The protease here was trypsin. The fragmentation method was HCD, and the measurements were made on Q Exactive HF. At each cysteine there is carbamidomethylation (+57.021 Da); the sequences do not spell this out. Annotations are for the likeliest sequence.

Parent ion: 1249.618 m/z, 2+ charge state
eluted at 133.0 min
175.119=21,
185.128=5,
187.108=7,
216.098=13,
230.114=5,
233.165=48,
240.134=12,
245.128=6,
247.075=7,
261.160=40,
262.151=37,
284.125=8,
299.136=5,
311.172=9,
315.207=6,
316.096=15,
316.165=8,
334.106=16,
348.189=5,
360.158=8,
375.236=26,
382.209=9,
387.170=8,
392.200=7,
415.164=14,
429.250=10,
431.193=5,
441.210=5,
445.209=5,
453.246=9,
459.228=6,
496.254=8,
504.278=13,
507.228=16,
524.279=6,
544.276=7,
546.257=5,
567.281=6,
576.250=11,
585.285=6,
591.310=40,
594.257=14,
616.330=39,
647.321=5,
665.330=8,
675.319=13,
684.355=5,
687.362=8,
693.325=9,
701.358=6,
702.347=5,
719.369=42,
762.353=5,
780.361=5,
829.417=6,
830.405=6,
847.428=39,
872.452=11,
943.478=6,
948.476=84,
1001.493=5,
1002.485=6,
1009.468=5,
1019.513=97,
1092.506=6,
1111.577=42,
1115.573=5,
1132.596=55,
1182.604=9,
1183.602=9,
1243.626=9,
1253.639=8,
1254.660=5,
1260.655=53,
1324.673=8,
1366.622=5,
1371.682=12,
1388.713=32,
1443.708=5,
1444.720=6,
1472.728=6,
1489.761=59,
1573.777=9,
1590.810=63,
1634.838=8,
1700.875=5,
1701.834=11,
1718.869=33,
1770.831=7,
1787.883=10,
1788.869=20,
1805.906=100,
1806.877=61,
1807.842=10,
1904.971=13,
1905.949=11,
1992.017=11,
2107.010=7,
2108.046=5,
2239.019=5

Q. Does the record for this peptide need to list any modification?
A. No modifications to list.

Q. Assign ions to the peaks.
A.
  175.119 y1 +R
  262.151 y2 +S
  375.236 y3 +I
  504.278 y4 +E
  591.310 y5 +S
  719.369 y6 +Q
  847.428 y7 +Q
  948.476 y8 +T
  1019.513 y9 +A
  1132.596 y10 +L
  1260.655 y11 +Q
  1388.713 y12 +Q
  1489.761 y13 +T
  1590.810 y14 +T
  1718.869 y15 +Q
  1805.906 y16 +S
  1904.971 y17 +V
  1992.017 y18 +S
  261.160 b2 +FI
  392.200 b3 +M
  507.228 b4 +D
  594.257 b5 +S
  693.325 b6 +V
  780.361 b7 +S
  1009.468 b9 +QT
  1366.622 b12 +TQQ
  245.128 y2-NH3
  701.358 y6-H2O
  702.347 y6-NH3
  829.417 y7-H2O
  830.405 y7-NH3
  1001.493 y9-H2O
  1002.485 y9-NH3
  1115.573 y10-NH3
  1243.626 y11-NH3
  1371.682 y12-NH3
  1472.728 y13-NH3
  1573.777 y14-NH3
  1701.834 y15-NH3
  1787.883 y16-H2O
  1788.869 y16-NH3
  576.250 b5-H2O
  675.319 b6-H2O
  762.353 b7-H2O
  1092.506 b10-H2O
  233.165 a2
  665.330 a6
  185.128 int. LA
  187.108 int. SV
  216.098 int. SQ
  230.114 int. QT
  247.075 int. MD
  316.096 int. MDS-H2O
  334.106 int. MDS
  360.158 int. IMD

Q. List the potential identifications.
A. FIMDSVSQTTQQLATQQSEISR (prob. 99%)

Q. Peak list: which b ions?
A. b2, b3, b4, b5, b6, b7, b9 and b12.

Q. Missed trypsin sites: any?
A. None present.